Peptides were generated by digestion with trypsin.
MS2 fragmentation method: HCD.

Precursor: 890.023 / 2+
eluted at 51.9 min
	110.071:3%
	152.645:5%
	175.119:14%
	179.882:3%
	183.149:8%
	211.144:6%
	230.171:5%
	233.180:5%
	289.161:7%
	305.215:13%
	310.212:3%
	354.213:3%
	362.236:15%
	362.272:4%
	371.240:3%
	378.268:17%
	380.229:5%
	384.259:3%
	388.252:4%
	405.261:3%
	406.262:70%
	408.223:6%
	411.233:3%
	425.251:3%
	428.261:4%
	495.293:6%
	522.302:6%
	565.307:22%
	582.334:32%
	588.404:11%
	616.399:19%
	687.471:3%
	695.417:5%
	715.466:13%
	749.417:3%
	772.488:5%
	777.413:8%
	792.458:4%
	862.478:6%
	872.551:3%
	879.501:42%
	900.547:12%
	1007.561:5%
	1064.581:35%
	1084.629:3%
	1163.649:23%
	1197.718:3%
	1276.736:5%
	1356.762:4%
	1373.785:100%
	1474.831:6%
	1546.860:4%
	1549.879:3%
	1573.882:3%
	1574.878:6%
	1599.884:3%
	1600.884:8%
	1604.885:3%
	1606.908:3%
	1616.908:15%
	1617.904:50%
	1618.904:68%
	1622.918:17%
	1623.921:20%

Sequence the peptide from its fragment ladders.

The uncharged mass of the precursor at m/z 890.023 (2+) is 1778.031 Da.

y ions in order from the C-terminus, measured from water plus a proton (19.018):
y1 175.119: +156.101 = R
y3 371.240: +196.121 = a gap (could be P + V, in either order)
y4 428.261: +57.021 = G
y6 582.334: +154.073 = a gap (could be G + P, in either order)
y7 695.417: +113.083 = L/I
y9 879.501: +184.084 = a gap (could be P + S, in either order)
y10 1007.561: +128.060 = Q
y11 1064.581: +57.020 = G
y12 1163.649: +99.068 = V
y13 1276.736: +113.087 = L/I
y14 1373.785: +97.049 = P
What is left from the last y ion to MH+: 405.25 = T with the terminal +304.21

Take a proton (1.007) as the start and read the b series from the N-terminus:
b1 406.262: +405.255 = T with the terminal +304.21
b3 616.399: +210.137 = a gap (could be L/I + P, in either order)
b4 715.466: +99.067 = V
b5 772.488: +57.022 = G
b6 900.547: +128.059 = Q
b8 1084.629: +184.082 = a gap (could be P + S, in either order)
b9 1197.718: +113.089 = L/I

What the steps support is [+304.2071]-TPLVGQ[184.082]L[154.073]G[196.121]R; they leave the rest open. Mass does not tell L from I, so L stands for either.

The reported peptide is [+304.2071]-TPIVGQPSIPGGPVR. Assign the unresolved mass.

The gap of 184.082 is PS, calculated 184.085.
The gap of 154.073 is PG, calculated 154.074.
The gap of 196.121 is PV, calculated 196.121.
Whole peptide: calculated 1778.038 Da, measured 1778.031.

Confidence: 0.99
Peaks accounted for: y1 (175.119), int(PI-CO) (183.149), int(PI) (211.144), whole tag (305.215), int(PIV) (310.212), y3-NH3 (354.213), y3 (371.240), a1 (378.268), b1 (406.262), int(PGGPV) (408.223), y4-NH3 (411.233), y4 (428.261), int(PIVGQ) (495.293), y6-NH3 (565.307), y6 (582.334), a3 (588.404), b3 (616.399), a4 (687.471), y7 (695.417), b4 (715.466), b5 (772.488), y9-NH3 (862.478), a6 (872.551), y9 (879.501), b6 (900.547), y10 (1007.561), y11 (1064.581), b8 (1084.629), y12 (1163.649), b9 (1197.718), y13 (1276.736), y14-NH3 (1356.762), y14 (1373.785)